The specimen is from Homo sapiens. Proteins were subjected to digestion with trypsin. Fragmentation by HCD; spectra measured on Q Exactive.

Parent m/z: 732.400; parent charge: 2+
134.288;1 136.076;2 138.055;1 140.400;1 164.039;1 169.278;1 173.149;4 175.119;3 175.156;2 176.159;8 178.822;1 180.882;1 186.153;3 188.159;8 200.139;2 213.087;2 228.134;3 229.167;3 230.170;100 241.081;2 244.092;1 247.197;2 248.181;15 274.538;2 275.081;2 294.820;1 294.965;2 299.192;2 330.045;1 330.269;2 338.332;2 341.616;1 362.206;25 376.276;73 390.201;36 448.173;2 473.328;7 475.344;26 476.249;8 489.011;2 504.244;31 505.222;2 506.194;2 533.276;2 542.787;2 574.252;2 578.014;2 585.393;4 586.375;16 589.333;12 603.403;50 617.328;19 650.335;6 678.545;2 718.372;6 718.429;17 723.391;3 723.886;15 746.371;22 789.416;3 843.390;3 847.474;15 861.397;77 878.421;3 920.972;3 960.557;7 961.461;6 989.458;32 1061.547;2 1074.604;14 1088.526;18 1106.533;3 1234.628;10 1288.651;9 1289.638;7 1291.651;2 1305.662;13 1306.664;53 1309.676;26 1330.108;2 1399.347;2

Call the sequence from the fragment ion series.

Since the precursor at m/z 732.400 has charge 2+, its neutral mass is 1462.785 Da.

y ladder (C-terminus first), start = water + proton (19.018):
y1 376.276: +357.258 = K(+229.16)
y2 475.344: +99.068 = V
y3 603.403: +128.059 = Q
y4 718.429: +115.026 = D
y5 847.474: +129.045 = E
y6 960.557: +113.083 = L/I
y7 1074.604: +114.047 = N
How far from the last y ion to MH+? 389.19 = C(+57.02) with the terminal +229.16

b series, read from the N-terminus, starting from a proton (1.007):
b1 390.201: +389.194 = C(+57.02) with the terminal +229.16
b2 504.244: +114.043 = N
b3 617.328: +113.084 = L/I
b4 746.371: +129.043 = E
b5 861.397: +115.026 = D
b6 989.458: +128.061 = Q
b7 1088.526: +99.068 = V
The last b ion falls 357.26 short of MH+ minus water, which corresponds to K(+229.16)

The matched sequence, (tmt)-C(cam)NLEDQVK(tmt), has a theoretical mass of 1462.786 Da. The mass differences alone cannot distinguish L from I.

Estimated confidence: 99%
Fragment assignments:
m/z 376.276: y1
m/z 475.344: y2
m/z 603.403: y3
m/z 718.429: y4
m/z 847.474: y5
m/z 960.557: y6
m/z 1074.604: y7
m/z 390.201: b1
m/z 504.244: b2
m/z 617.328: b3
m/z 746.371: b4
m/z 861.397: b5
m/z 989.458: b6
m/z 1088.526: b7
m/z 585.393: y3-H2O
m/z 586.375: y3-NH3
m/z 843.390: b5-H2O
m/z 362.206: a1
m/z 476.249: a2
m/z 589.333: a3
m/z 718.372: a4
m/z 961.461: a6
m/z 723.391: precursor-H2O(2+)
m/z 723.886: precursor-NH3(2+)
m/z 200.139: internal NL-CO
m/z 228.134: internal NL
m/z 244.092: internal DQ
m/z 230.170: tag ion